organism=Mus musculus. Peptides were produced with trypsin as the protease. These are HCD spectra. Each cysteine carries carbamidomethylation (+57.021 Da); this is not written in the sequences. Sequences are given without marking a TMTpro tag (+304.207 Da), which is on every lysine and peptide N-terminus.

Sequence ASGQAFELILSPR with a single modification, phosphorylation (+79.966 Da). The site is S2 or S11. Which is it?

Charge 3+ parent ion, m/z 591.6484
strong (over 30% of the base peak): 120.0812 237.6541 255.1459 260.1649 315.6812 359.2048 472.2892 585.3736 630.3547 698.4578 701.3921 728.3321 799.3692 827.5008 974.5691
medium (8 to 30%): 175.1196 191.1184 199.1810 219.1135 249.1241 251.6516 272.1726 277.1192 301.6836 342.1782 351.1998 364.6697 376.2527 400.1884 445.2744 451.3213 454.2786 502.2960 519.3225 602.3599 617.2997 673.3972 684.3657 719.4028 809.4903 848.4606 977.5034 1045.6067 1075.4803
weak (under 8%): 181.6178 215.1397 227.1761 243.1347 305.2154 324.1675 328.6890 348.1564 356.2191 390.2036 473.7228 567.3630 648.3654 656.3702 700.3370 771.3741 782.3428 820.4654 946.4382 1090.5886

y4 at 472.2892, y5 at 585.3736 and y6 at 698.4578 will fit S2 but will not fit S11. So it is S2: AS(ph)GQAFELILSPR.

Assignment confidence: near certain, 99%
Peak identities:
ion	m/z
y1	175.1196
y2	272.1726
y3	359.2048
y4	472.2892
y5	585.3736
y6	698.4578
y7	827.5008
y8	974.5691
y9	1045.6067
b1	376.2527
b4	728.3321
b5	799.3692
b6	946.4382
b7	1075.4803
y2-NH3	255.1459
y3-NH3	342.1782
y4-H2O	454.2786
y5-H2O	567.3630
y7-H2O	809.4903
b2-H3PO4	445.2744
b3-H3PO4	502.2960
b4-H3PO4	630.3547
b5-H3PO4	701.3921
b5-NH3	782.3428
b6-H3PO4	848.4606
b7-H3PO4	977.5034
b8-H3PO4	1090.5886
a4	700.3370
a5	771.3741
AF-CO internal	191.1184
LI-CO internal	199.1810
EL-CO internal	215.1397
AF internal	219.1135
LI internal	227.1761
EL internal	243.1347
FE-CO internal	249.1241
FE internal	277.1192
AFE internal	348.1564
ELI internal	356.2191
FEL internal	390.2036
imm. F	120.0812
tag ion	305.2154